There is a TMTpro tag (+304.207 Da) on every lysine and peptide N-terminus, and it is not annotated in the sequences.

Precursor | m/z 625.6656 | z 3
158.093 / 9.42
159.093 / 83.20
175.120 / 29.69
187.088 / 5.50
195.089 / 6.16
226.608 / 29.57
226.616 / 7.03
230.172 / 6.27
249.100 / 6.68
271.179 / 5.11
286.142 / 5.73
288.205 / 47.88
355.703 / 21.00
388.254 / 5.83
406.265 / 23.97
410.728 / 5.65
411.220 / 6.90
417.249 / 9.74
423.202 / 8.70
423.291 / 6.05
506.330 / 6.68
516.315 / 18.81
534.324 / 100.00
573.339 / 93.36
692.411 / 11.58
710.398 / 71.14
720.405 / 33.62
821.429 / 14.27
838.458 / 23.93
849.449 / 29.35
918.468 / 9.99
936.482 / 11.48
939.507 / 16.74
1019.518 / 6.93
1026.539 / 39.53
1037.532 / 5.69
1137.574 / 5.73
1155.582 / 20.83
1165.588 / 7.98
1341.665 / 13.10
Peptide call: TQWESTQHGVELR, 0.99
Mods: only the fixed ones
Precursor error: +7.6 ppm
Cleavages seen: 12 of 12
Source protein: Utrophin (Utrn, E9Q6R7)
Order not fixed by the main ion series: none
Peak labels:
y1 175.120
y2 288.205
y3 417.249
y4 516.315
y5 573.339
y6 710.398
y6^2 355.703
y7 838.458
y8 939.507
y9 1026.539
y10 1155.582
y11 1341.665
b1 406.265
b2 534.324
b3 720.405
b4 849.449
b5 936.482
b6 1037.532
b7 1165.588
y1-NH3 158.093
y2-NH3 271.179
y7-NH3 821.429
y7-H2O^2 410.728
y7-NH3^2 411.220
y10-H2O 1137.574
b5-H2O 918.468
b6-H2O 1019.518
a2 506.330
a3 692.411
internal HG 195.089
internal GVE 286.142
internal HGVE 423.202
imm. W 159.093

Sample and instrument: Species sampled: Mus musculus. Sample conditions: run type: fraction series; material: neocortex; fraction: basic pH fraction 54. Digest: trypsin. Mass spectrometer: Orbitrap Exploris 480. Fragmentation method: HCD.